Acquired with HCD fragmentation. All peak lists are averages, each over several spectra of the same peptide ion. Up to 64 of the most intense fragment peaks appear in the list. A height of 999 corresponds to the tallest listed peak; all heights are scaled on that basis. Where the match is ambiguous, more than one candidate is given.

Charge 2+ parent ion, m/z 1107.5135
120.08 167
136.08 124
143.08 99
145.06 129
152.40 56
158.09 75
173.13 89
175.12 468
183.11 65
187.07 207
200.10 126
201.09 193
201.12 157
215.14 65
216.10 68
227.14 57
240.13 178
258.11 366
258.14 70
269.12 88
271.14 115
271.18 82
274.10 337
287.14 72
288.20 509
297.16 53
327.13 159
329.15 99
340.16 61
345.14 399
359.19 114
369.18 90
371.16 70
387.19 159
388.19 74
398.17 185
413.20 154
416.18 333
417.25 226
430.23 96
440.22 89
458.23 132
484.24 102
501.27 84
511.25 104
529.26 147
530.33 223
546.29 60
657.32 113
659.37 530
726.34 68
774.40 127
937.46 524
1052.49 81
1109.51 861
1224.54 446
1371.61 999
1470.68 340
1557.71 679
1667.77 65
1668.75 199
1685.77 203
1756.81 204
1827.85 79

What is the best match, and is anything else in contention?
LSGEAAQSVFDGDYDEIEIR [confident]

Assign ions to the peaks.
120.08: immonium F, 136.08: immonium Y, 143.08: internal AA, 145.06: internal SG, 158.09: y1-NH3, 173.13: a2, 175.12: y1, 183.11: b2-H2O, 187.07: internal GE, 200.10: internal AQ, 201.09: internal EA, 201.12: b2, 216.10: internal QS, 240.13: b3-H2O, 258.11: internal GEA, 258.14: b3, 269.12: internal AQS-H2O, 271.14: internal AAQ, 271.18: y2-NH3, 274.10: internal SGE, 287.14: internal AQS, 288.20: y2, 329.15: internal GEAA, 345.14: internal SGEA, 359.19: a4, 369.18: b4-H2O, 387.19: b4, 388.19: b4 M+1, 417.25: y3, 430.23: a5, 440.22: b5-H2O, 458.23: b5, 501.27: a6, 511.25: b6-H2O, 529.26: b6, 530.33: y4, 657.32: b7, 659.37: y5, 726.34: b8-H2O, 774.40: y6, 937.46: y7, 1052.49: y8, 1109.51: y9, 1224.54: y10, 1371.61: y11, 1470.68: y12, 1557.71: y13, 1667.77: y14-H2O, 1668.75: y14-NH3, 1685.77: y14, 1756.81: y15, 1827.85: y16

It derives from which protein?
Acidic protein MsyB (msyB, P25738), residues 67 to 86.

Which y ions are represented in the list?
y1, y2, y3, y4, y5, y6, y7, y8, y9, y10, y11, y12, y13, y14, y15 and y16.

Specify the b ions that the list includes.
b2, b3, b4, b5, b6 and b7.